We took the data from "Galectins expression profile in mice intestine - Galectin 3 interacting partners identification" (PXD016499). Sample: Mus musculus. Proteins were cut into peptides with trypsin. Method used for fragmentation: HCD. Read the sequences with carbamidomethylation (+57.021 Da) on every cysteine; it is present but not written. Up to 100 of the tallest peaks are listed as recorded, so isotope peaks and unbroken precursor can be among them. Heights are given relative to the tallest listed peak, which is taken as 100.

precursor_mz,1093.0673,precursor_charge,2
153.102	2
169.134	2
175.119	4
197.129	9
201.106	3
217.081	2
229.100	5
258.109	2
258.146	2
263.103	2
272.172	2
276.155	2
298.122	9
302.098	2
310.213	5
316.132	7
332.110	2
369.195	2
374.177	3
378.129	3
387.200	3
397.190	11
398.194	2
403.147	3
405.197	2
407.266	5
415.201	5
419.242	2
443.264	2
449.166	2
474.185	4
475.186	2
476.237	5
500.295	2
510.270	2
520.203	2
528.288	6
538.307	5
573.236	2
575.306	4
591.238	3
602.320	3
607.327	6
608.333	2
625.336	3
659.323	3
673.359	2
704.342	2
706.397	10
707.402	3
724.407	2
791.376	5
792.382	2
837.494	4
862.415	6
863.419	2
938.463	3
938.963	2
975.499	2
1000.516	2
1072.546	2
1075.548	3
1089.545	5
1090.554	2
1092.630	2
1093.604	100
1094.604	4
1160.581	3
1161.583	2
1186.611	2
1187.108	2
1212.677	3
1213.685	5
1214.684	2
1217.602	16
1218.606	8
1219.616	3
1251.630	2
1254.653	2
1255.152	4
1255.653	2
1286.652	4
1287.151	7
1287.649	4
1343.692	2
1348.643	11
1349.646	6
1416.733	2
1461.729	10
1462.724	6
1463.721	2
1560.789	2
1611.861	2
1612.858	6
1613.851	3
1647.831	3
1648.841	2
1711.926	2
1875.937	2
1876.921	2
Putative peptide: (+26.02)-LGIPMSVLMGANIASEVAEEK [probable]
PTMs: an acetaldehyde adduct on the N-terminus
Calculated mass: 2184.1170 Da
Intensity explained: 48%
Cleavages seen: 18 of 20
Protein: Glycerol-3-phosphate dehydrogenase [NAD(+)], cytoplasmic (Gpd1, P13707)
Position in protein: 140-160
Protein's organism: Mus musculus
Observed mass: 2184.120 Da
Residues whose order the peaks leave open: L1-G2, E20-K21
Ion assignments: 169.134 -> a2, 197.129 -> b2, 201.106 -> int(PM-CO), 217.081 -> int(SE), 229.100 -> int(PM), 258.146 -> y2-H2O, 276.155 -> y2, 298.122 -> int(PMS-H2O), 310.213 -> b3, 316.132 -> int(PMS), 405.197 -> y3, 407.266 -> b4, 415.201 -> int(PMSV), 476.237 -> y4, 528.288 -> int(PMSVL), 538.307 -> b5, 575.306 -> y5, 607.327 -> b6-H2O, 608.333 -> b6-H2O isotope, 625.336 -> b6, 659.323 -> int(PMSVLM), 704.342 -> y6, 706.397 -> b7-H2O, 707.402 -> b7-H2O isotope, 724.407 -> b7, 791.376 -> y7, 792.382 -> y7 isotope, 837.494 -> b8, 862.415 -> y8, 863.419 -> y8 isotope, 938.463 -> y18++, 938.963 -> y18++ isotope, 975.499 -> y9, 1089.545 -> y10, 1090.554 -> y10 isotope, 1160.581 -> y11, 1161.583 -> y11 isotope, 1217.602 -> y12, 1218.606 -> y12 isotope, 1219.616 -> y12 2nd isotope, 1348.643 -> y13, 1349.646 -> y13 isotope, 1461.729 -> y14, 1462.724 -> y14 isotope, 1463.721 -> y14 2nd isotope, 1560.789 -> y15, 1647.831 -> y16, 1648.841 -> y16 isotope, 1875.937 -> y18